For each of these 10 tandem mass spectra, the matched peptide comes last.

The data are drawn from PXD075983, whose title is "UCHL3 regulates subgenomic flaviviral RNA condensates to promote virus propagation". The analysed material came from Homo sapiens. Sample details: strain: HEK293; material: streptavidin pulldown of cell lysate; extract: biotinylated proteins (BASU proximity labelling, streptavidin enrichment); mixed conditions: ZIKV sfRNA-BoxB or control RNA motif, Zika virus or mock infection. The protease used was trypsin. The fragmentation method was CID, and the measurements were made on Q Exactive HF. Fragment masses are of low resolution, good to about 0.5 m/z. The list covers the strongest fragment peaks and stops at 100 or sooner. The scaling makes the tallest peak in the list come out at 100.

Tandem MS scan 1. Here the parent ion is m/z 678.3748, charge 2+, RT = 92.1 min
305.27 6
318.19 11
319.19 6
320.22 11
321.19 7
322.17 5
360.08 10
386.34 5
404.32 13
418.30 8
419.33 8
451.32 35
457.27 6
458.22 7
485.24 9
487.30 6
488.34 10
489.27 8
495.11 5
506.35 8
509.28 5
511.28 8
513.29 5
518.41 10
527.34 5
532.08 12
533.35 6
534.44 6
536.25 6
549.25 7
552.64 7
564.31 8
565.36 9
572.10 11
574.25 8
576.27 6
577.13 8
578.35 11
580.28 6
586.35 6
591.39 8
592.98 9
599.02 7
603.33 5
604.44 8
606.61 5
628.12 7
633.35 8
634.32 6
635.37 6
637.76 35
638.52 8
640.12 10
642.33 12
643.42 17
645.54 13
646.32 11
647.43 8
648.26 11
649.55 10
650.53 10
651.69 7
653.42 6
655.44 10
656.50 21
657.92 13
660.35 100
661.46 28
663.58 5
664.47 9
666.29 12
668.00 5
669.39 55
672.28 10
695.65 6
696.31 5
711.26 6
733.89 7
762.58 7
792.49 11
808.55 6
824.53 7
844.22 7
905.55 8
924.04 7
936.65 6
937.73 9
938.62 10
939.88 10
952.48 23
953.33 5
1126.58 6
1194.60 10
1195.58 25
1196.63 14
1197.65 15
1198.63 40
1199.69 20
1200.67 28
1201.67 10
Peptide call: [+304.2071]-VC[+57.0215]FLATGAGR (90%)
Intensity explained: 12% | Cleavages seen: 4 of 9
Peak labels:
precursor-H2O++ 669.39
y9+ 952.48
b1+ 404.32
y7+ 645.54
y8+ 792.49
b2+ 564.31
b4+ 824.53
y9+ iso1 953.33

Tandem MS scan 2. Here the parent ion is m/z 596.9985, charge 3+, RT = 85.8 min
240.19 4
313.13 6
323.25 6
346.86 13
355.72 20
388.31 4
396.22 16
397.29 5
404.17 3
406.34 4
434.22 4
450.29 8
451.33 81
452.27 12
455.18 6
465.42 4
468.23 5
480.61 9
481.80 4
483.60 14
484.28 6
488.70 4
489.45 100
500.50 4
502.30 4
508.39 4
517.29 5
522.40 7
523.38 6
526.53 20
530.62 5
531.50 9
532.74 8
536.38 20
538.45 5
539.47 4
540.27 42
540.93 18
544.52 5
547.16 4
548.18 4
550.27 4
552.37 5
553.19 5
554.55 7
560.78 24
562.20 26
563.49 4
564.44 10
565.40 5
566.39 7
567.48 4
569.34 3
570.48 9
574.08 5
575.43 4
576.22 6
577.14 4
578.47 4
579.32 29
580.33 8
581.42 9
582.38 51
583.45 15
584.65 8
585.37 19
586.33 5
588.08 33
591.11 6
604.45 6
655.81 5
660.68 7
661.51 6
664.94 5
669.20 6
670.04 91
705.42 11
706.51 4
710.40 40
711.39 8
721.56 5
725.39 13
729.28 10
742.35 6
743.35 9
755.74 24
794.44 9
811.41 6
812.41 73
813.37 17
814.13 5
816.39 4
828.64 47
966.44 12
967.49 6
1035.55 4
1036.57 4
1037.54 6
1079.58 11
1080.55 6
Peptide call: [+304.2071]-YQESPGIQMK[+304.2071] (99%)
Intensity explained: 53% | Cleavages seen: 7 of 9
Peak labels:
y6++ 489.45
b9++ 670.04
y1+ 451.33
b4+ 812.41
y2+ 582.38
b7++ 540.27
y3+ 710.40
b2-NH3+ 579.32
y3++ 355.72
b4+ iso1 813.37
y2+ iso1 583.45
b6++ 483.60
b3+ 725.39
b6+ 966.44
y1+ iso1 452.27
b7+ 1079.58
y2-H2O+ 564.44
b4-H2O+ 794.44
b7-H2O++ 531.50
y3+ iso1 711.39
b2-NH3+ iso1 580.33
b6+ iso1 967.49
b7+ iso1 1080.55
b1+ 468.23

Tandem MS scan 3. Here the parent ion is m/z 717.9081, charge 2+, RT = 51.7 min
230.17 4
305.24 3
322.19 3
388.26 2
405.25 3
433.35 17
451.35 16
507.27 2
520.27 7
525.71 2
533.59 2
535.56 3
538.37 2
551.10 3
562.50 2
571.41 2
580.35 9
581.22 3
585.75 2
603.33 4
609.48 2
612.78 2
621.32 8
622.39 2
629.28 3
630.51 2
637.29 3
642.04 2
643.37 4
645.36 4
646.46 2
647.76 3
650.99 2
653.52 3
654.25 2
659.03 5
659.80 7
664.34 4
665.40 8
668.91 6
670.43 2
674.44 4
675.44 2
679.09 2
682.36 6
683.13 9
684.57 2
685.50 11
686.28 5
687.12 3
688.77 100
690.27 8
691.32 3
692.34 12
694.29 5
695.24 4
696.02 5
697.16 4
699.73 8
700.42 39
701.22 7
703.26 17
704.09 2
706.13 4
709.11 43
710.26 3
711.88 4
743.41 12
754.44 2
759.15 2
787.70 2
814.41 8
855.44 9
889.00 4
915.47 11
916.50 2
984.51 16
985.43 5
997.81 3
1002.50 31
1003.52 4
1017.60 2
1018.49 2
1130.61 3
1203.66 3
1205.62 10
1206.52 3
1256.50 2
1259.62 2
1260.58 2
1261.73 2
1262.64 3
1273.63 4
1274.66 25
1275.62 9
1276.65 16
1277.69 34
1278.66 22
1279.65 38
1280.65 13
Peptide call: [+304.2071]-QSTAYEK[+304.2071] (99%)
Intensity explained: 29% | Cleavages seen: 6 of 6
Peak labels:
precursor-H2O++ 709.11
y6+ 1002.50
b1+ 433.35
b6+ 984.51
y1+ 451.35
b4+ 692.34
y3+ 743.41
y5+ 915.47
b5+ 855.44
y2+ 580.35
y4+ 814.41
b3+ 621.32
b2+ 520.27
b3-H2O+ 603.33
y6+ iso1 1003.52
b4-H2O+ 674.44
a4+ 664.34
a1+ 405.25
y2+ iso1 581.22
y5+ iso1 916.50
b3+ iso1 622.39

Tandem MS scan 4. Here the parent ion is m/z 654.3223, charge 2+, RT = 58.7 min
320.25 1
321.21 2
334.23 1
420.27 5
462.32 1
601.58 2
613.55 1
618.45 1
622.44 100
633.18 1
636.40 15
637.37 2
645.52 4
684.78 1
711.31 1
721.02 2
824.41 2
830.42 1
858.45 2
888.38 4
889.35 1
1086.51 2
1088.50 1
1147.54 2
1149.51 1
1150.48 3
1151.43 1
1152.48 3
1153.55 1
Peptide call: [+304.2071]-DQYFM[+15.9949]QR (90%)
Intensity explained: 9% | Cleavages seen: 1 of 6
Peak labels:
b1+ 420.27
y6+ 888.38
precursor-H2O++ 645.52
y6+ iso1 889.35

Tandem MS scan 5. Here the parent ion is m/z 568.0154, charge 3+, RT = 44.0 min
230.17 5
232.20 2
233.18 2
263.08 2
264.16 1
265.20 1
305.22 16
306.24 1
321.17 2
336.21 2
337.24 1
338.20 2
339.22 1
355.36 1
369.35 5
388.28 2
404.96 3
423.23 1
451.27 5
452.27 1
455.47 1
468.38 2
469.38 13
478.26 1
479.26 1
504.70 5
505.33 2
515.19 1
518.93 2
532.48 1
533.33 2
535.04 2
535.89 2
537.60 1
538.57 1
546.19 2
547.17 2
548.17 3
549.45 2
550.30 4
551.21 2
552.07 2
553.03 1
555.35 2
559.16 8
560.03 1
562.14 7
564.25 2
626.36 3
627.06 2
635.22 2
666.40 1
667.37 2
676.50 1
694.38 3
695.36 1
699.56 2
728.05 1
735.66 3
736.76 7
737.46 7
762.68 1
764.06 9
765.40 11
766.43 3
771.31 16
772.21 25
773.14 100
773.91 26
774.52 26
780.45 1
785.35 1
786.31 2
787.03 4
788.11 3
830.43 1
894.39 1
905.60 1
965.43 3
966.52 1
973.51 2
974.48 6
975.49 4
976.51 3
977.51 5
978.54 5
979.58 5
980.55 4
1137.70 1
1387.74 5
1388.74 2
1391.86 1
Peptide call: [+304.2071]-K[+304.2071]AEAENK[+304.2071] (90%)
Intensity explained: 16% | Cleavages seen: 5 of 6
Peak labels:
b3++ 469.38
y4+ 765.40
b1+ 737.46
precursor-H2O+++ 562.14
y1+ 451.27
b4++ 504.70
b1++ 369.35
b6++ 626.36
y3+ 694.38
y6+ 965.43
y4+ iso1 766.43
b2++ 404.96
y1+ iso1 452.27
y6+ iso1 966.52
y3+ iso1 695.36

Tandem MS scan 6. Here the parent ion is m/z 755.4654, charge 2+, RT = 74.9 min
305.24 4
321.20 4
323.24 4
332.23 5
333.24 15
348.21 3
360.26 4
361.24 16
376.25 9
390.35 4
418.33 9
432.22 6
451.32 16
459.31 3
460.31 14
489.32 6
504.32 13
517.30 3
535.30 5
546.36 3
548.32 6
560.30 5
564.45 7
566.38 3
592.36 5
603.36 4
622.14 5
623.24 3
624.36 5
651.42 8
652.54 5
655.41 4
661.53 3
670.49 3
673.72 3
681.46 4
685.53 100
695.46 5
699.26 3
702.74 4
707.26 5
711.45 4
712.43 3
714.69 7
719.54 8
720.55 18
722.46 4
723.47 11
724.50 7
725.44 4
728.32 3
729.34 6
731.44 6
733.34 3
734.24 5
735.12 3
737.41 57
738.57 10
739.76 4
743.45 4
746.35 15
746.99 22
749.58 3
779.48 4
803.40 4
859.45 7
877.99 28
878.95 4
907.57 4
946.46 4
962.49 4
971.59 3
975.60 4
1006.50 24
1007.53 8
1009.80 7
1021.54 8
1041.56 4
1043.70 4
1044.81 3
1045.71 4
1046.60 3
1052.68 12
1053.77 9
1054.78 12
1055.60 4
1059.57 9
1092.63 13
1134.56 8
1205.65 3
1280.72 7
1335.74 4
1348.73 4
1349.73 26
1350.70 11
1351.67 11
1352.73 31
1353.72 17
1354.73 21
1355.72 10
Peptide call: [+304.2071]-LANQQSLK[+304.2071] (90%)
Intensity explained: 15% | Cleavages seen: 7 of 7
Peak labels:
y1+ 451.32
precursor-H2O++ 746.35
y7+ 1092.63
b7+ 1059.57
b1+ 418.33
y3+ 651.42
y6+ 1021.54
y2+ 564.45
b5+ 859.45
b2+ 489.32
b4+ 731.44
y3+ iso1 652.54
b7-H2O+ 1041.56
b3+ 603.36
y4+ 779.48
b6+ 946.46
y5+ 907.57
y2-H2O+ 546.36

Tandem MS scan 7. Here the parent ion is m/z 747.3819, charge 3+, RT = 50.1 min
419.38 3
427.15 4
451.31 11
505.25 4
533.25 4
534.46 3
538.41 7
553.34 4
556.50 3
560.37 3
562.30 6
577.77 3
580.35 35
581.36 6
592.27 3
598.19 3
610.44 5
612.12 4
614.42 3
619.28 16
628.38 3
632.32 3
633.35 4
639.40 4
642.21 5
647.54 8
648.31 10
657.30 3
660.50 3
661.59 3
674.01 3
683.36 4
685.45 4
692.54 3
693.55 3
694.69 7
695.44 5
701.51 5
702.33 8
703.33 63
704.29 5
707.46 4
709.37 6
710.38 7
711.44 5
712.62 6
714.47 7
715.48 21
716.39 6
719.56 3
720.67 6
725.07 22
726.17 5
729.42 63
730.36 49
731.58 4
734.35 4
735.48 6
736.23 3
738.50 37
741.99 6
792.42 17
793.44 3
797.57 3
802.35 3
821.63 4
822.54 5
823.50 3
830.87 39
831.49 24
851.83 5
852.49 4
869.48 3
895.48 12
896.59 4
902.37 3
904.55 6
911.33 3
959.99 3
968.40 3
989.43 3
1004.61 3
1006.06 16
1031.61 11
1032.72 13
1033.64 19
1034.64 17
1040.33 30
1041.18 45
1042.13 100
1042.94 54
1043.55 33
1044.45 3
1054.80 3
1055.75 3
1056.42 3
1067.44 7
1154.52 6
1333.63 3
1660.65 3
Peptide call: [+304.2071]-NNNSSNWGGGRPDEK[+304.2071] (99%)
Intensity explained: 19% | Cleavages seen: 10 of 14
Peak labels:
b13++ 830.87
y2+ 580.35
b11++ 725.07
y4+ 792.42
a3+ 619.28
b14++ 895.48
y1+ 451.31
y10++ 710.38
y2-H2O+ 562.30
y2+ iso1 581.36
y3+ 695.44
a2+ 505.25
b2+ 533.25
b4+ 734.35
y4+ iso1 793.44
b1+ 419.38
b13+ 1660.65
y12++ 797.57
y8++ 560.37

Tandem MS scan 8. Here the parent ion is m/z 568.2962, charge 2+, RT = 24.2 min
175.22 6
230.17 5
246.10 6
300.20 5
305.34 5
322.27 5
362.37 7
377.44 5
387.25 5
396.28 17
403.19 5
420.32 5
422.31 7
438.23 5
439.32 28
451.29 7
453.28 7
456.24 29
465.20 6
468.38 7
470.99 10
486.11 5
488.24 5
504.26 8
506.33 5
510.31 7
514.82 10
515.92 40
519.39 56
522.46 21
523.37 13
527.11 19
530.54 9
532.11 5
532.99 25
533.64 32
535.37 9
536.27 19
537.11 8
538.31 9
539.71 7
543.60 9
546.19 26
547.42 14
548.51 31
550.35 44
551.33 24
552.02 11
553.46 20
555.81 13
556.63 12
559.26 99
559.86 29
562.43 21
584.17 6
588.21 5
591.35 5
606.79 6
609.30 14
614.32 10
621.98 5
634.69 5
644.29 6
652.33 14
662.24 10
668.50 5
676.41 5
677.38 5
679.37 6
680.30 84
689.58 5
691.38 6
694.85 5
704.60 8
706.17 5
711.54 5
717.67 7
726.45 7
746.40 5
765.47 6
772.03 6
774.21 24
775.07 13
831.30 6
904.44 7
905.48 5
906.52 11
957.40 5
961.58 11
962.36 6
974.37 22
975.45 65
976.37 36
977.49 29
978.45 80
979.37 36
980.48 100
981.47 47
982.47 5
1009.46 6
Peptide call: [+304.2071]-GC[+57.0215]SAPPSR (90%)
Intensity explained: 23% | Cleavages seen: 5 of 7
Peak labels:
precursor-H2O++ 559.26
b4+ 680.30
y4+ 456.24
y7+ 774.21
b2+ 522.46
y5+ 527.11
b3+ 609.30
y7+ iso1 775.07
b7+ 961.58
b4-H2O+ 662.24
y6+ 614.32
b2-H2O+ 504.26
b1+ 362.37
y5-NH3+ 510.31
y1+ 175.22
y4-H2O+ 438.23
b3-H2O+ 591.35

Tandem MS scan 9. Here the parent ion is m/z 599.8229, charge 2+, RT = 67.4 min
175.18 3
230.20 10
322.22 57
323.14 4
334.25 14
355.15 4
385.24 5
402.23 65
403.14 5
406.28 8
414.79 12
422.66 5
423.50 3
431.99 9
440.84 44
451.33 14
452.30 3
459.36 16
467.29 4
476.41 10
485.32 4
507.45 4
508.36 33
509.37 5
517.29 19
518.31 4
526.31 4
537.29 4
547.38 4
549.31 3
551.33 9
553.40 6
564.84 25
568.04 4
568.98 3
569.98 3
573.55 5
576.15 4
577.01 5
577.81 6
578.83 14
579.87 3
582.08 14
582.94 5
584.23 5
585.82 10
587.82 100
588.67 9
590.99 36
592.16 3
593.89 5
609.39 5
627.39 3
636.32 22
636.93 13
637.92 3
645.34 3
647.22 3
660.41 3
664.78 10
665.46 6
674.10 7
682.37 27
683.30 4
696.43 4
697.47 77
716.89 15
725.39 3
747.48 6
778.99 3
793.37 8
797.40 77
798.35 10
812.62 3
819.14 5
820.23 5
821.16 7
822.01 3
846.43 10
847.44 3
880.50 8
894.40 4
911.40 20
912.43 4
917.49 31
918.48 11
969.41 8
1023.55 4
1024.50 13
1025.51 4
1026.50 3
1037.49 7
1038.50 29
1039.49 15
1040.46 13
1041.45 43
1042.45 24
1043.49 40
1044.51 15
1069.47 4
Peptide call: [+304.2071]-TFEDNIR (95%)
Intensity explained: 25% | Cleavages seen: 6 of 6
Peak labels:
b4+ 797.40
y3+ 402.23
precursor-H2O++ 590.99
b3+ 682.37
b5+ 911.40
y4+ 517.29
b6+ 1024.50
b4+ iso1 798.35
b1+ 406.28
y6+ 793.37
b2+ 553.40
y3-NH3+ 385.24
y3+ iso1 403.14
b5-NH3+ 894.40
b5+ iso1 912.43
b6+ iso1 1025.51
b3+ iso1 683.30
y4+ iso1 518.31
y1+ 175.18

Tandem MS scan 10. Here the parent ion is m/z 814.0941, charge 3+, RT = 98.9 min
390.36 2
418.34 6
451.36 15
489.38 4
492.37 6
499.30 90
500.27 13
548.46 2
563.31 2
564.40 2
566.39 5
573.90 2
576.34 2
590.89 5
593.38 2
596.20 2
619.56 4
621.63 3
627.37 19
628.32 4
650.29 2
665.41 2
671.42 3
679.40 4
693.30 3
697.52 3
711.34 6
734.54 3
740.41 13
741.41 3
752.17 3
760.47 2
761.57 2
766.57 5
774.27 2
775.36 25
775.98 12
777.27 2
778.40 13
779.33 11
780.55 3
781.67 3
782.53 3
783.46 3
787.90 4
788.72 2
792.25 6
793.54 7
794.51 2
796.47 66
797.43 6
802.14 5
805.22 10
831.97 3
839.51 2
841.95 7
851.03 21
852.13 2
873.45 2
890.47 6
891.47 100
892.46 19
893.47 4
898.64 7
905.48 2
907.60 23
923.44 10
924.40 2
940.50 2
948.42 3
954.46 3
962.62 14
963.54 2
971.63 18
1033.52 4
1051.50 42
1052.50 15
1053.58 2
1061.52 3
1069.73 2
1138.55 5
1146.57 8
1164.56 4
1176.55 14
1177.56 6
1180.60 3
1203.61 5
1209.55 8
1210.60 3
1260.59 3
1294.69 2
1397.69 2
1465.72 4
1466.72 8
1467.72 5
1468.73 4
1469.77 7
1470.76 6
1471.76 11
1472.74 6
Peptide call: [+304.2071]-EESQLPGTGGPEDVLQPVQR (99%)
Intensity explained: 49% | Cleavages seen: 13 of 19
Peak labels:
b5+ 891.47
y4+ 499.30
y15++ 775.36
b15++ 907.60
b14++ 851.03
y5+ 627.37
b5+ iso1 892.46
b16++ 971.63
b16-H2O++ 962.62
y6+ 740.41
b4+ 778.40
y4+ iso1 500.27
b8+ 1146.57
y10++ 590.89
b9+ 1203.61
y5+ iso1 628.32
b11++ 679.40
y6+ iso1 741.41
b10+ 1260.59
y10+ 1180.60
y16++ 831.97
y8+ 954.46
b5-H2O+ 873.45
y7+ 839.51
b3+ 650.29
b2+ 563.31
y12+ 1294.69